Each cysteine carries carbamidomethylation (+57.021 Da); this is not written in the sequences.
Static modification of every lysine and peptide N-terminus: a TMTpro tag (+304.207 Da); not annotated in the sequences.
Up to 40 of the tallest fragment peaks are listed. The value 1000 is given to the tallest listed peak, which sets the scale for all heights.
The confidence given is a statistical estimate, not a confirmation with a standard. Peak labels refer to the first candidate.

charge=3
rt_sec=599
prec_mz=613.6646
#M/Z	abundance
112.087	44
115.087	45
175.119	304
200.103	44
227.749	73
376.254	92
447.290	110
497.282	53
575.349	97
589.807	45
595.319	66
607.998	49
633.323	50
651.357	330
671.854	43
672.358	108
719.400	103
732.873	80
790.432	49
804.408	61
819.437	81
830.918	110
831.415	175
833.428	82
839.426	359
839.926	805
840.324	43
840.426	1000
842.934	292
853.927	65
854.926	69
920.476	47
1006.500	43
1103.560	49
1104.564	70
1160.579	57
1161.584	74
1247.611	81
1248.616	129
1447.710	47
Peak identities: 175.119 = y1+ | 497.282 = y4+ | 651.357 = y6+ | 376.254 = b1+ | 447.290 = b2+ | 575.349 = b3+ | 719.400 = b5+ | 671.854 = b11++ | 790.432 = y7-NH3+ | 1006.500 = y9-NH3+ | 1103.560 = y10-NH3+ | 1160.579 = y11-NH3+ | 1247.611 = y12-NH3+ | 607.998 = p-NH3+++ | 112.087 = immonium R-NH3 | 1161.584 = y11-NH3+ iso1
What it could be: {"AAQSGPSERPGPPQR": "99%"}
Mods: only the fixed ones | Matched intensity: 29% | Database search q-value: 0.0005 | Protein's organism: Homo sapiens | Neutral mass: 1837.972 Da | Order not shown by the fragments: S4-G5, P6-R9, P10-G11, P12-Q14

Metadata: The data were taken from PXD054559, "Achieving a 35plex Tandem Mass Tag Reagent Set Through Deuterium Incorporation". The sample was prepared from Homo sapiens. Experimental condition: material: cells. The peptides come from proteins digested with trypsin. These are HCD spectra.